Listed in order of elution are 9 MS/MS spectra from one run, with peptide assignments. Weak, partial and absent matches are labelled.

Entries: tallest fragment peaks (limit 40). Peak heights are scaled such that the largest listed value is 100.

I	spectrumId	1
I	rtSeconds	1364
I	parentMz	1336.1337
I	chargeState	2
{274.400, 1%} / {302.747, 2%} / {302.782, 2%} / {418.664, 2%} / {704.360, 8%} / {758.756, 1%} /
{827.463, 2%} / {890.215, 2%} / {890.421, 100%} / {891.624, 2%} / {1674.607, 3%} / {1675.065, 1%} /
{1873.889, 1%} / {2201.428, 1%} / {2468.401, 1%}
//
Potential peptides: not identified
Measured neutral mass: 2670.253 Da

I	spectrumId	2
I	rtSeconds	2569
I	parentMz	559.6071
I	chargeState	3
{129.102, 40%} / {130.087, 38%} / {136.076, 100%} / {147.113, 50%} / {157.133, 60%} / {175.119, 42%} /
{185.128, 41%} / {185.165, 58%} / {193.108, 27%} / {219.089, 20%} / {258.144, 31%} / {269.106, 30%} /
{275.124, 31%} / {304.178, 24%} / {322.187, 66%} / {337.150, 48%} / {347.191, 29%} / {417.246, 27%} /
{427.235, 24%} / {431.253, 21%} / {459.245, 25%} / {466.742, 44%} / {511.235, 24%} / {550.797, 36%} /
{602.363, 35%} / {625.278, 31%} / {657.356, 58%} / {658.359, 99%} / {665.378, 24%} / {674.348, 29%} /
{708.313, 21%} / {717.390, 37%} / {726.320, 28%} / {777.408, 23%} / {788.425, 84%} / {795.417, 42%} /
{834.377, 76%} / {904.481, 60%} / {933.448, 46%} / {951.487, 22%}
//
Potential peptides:
* HMELNTYADK[+57.0215]IER, probability 75%
Measured neutral mass: 1675.799 Da
Ions assigned: [(136.076, "immonium Y"), (788.425, "y_6"), (175.119, "y_1"), (717.390, "y_5"), (602.363, "y_4"), (625.278, "b_5"), (269.106, "b_2"), (726.320, "b_6"), (417.246, "y_3"), (511.235, "b_4"), (951.487, "y_7"), (708.313, "b_6-H2O")]

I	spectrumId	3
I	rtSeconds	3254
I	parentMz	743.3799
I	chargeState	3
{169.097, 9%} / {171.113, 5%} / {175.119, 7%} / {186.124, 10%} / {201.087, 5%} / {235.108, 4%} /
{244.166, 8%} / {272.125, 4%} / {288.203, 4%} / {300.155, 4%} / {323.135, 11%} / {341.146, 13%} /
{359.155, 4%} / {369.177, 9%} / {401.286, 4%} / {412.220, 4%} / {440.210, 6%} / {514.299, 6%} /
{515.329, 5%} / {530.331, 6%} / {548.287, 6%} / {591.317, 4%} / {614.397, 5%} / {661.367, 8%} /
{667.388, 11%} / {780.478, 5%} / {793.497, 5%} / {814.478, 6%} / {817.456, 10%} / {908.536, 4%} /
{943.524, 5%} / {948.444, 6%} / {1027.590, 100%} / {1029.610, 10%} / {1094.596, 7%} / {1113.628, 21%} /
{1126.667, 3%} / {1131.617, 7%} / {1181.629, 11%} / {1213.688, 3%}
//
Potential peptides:
* ALK[+57.0215]SFGDGDVSGEQLHEILR, probability 45%
* [+57.0215]-ALKSFGDGDVSGEQLHEILR, probability 25%
Measured neutral mass: 2227.118 Da
Ions assigned (first sequence): [(1181.629, "y_10"), (667.388, "y_5"), (661.367, "b_6"), (175.119, "y_1"), (1094.596, "y_9"), (530.331, "y_4"), (948.444, "b_9"), (780.478, "y_6"), (591.317, "y_10++"), (908.536, "y_7"), (401.286, "y_3"), (359.155, "internal GDVS"), (272.125, "internal GDV"), (288.203, "y_2")]

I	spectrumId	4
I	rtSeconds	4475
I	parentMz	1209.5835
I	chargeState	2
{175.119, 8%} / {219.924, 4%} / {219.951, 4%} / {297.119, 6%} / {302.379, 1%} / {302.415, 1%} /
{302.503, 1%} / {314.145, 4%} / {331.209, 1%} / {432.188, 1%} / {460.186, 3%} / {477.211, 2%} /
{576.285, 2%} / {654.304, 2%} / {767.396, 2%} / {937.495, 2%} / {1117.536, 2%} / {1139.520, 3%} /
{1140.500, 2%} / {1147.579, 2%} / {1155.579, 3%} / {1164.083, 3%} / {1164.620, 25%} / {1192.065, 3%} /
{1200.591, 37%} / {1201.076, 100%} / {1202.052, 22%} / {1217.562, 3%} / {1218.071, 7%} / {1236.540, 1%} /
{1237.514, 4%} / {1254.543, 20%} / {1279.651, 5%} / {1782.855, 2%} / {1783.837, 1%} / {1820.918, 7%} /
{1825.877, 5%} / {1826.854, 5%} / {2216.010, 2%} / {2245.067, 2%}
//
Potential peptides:
* QGQYVPMAIEDQVAVIYC[+57.0215]GVR and a sodium ion in place of a proton (+21.982 Da), position not fixed by the fragments, probability 90%
Protein: ATP synthase subunit alpha, mitochondrial (blw, P35381)
Position in protein: 472-492
Measured neutral mass: 2417.152 Da
Ions assigned: [(1201.076, "parent-NH3++"), (1164.620, "y_10"), (1254.543, "b_11"), (175.119, "y_1"), (297.119, "b_3-NH3"), (1825.877, "y_16-NH3"), (1279.651, "y_11"), (314.145, "b_3"), (1237.514, "b_11-NH3"), (460.186, "b_4-NH3"), (1139.520, "b_10"), (767.396, "y_6"), (937.495, "y_8"), (576.285, "b_5"), (477.211, "b_4"), (654.304, "y_5"), (331.209, "y_3"), (1236.540, "b_11-H2O")]

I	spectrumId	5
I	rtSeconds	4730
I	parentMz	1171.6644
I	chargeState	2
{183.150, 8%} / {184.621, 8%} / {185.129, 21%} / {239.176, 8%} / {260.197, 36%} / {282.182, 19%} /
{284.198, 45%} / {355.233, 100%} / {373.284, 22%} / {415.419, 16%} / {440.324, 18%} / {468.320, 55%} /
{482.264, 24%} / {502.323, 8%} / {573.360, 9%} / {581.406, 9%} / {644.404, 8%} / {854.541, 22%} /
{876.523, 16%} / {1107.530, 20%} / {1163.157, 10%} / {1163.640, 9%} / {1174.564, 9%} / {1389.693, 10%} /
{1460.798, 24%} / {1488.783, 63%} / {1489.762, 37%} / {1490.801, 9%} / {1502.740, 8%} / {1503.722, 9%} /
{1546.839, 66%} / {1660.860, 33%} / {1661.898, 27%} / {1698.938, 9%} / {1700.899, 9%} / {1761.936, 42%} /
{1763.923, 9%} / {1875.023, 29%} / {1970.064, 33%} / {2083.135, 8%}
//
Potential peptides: unassigned
Measured neutral mass: 2341.314 Da

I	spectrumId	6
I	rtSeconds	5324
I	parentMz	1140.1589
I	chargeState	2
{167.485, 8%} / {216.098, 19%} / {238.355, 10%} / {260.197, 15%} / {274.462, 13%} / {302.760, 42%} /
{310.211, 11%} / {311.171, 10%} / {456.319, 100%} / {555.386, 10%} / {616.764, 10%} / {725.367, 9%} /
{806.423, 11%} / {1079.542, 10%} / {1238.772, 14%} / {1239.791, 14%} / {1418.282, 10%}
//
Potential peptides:
* NTLGELNANLTLNIEIVPVIK picked at isotope +1, probability 90%
Elemental formula: C102H176N26O32
Calculated monoisotopic mass: 2277.2944 Da
Share of listed intensity explained: 57%
Measured neutral mass: 2278.303 Da (M+1 peak)
Ions assigned: [(456.319, "y_4"), (216.098, "b_2"), (260.197, "y_2"), (1238.772, "y_11"), (310.211, "internal IVP"), (311.171, "b_3-H2O"), (555.386, "y_5")]

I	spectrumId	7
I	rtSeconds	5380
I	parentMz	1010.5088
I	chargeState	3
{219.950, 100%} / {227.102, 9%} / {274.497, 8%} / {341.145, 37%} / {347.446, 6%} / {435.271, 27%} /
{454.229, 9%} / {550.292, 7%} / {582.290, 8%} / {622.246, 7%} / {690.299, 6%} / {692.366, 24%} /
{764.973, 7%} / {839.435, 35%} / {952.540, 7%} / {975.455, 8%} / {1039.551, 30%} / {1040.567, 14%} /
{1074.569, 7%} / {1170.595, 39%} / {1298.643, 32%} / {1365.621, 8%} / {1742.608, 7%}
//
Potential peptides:
* VSVGGLC[+57.0215]QQFSLPENIQMSLFAADFLR picked at isotope +2, probability 80%
* VSVGGLC[+57.0215]QQFSLPEN[+0.9840]IQMSLFAADFLR picked at isotope +1, probability 5%
Protein: FAD-dependent oxidoreductase domain-containing protein 1 homolog (l(2)37Bb, Q9VJ10)
Position in protein: 142-168
Measured neutral mass: 3028.505 Da (M+2 peak)
Ions assigned (first sequence): [(1170.595, "y_10"), (341.145, "internal PEN"), (839.435, "y_7"), (1298.643, "y_11"), (1039.551, "y_9"), (435.271, "y_3"), (692.366, "y_6"), (454.229, "internal LPEN"), (227.102, "internal PE"), (952.540, "y_8"), (550.292, "y_4")]

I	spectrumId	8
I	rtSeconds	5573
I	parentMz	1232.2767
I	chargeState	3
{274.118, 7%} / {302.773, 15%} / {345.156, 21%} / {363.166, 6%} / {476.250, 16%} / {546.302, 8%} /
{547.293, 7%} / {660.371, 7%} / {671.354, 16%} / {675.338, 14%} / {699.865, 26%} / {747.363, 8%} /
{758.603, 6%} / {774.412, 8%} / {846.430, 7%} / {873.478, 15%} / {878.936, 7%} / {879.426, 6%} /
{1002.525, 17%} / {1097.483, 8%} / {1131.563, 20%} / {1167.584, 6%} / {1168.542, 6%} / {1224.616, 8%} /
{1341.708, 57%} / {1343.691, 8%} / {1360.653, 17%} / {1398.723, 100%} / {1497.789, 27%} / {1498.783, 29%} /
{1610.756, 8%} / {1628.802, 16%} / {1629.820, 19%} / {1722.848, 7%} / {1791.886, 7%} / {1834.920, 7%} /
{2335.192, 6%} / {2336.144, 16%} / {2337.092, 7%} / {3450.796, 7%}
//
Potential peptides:
* GFSAILAGDYDHLPEVAFYMVGPIEEVVEK[+57.0215]ADR, probability 70%
Measured neutral mass: 3693.808 Da
Ions assigned: [(1398.723, "y_12"), (1341.708, "y_11"), (1498.783, "y_13 iso1"), (1497.789, "y_13"), (699.865, "y_12++"), (345.156, "b_4-H2O"), (1131.563, "y_9"), (1002.525, "y_8"), (1360.653, "b_13"), (476.250, "b_5"), (671.354, "y_11++"), (873.478, "y_7"), (675.338, "y_5"), (546.302, "y_4"), (1224.616, "y_21++"), (774.412, "y_6"), (1791.886, "y_15"), (660.371, "b_7"), (878.936, "b_17++"), (274.118, "b_3-H2O"), (363.166, "b_4")]

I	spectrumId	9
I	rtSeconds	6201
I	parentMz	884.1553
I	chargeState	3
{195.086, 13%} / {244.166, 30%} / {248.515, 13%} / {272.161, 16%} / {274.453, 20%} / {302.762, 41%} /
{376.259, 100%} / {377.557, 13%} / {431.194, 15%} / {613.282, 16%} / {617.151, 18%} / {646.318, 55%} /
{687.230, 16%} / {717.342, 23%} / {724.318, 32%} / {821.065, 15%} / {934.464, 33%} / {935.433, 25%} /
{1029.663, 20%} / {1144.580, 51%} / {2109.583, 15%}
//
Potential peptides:
* M[+15.9949]PGFFQPLPLIAYETTIEILIVK picked at isotope +1, probability 50%
* MP[+15.9949]GFFQPLPLIAYETTIEILIVK picked at isotope +1, probability 5%
Measured neutral mass: 2649.444 Da (M+1 peak)
Ions assigned (first sequence): [(1144.580, "b_10"), (934.464, "b_8"), (724.318, "b_6"), (1029.663, "y_9")]

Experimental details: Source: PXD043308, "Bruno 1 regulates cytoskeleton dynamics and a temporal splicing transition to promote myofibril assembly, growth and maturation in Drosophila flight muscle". The sample analysed here came from Drosophila melanogaster. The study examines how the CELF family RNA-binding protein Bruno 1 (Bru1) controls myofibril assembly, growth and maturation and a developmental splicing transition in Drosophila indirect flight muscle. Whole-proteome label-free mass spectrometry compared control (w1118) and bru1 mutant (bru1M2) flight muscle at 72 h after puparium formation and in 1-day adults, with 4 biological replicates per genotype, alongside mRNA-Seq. Experimental condition: material: flight muscle. The peptides come from proteins digested with trypsin. Instrument: Q Exactive HF, HCD.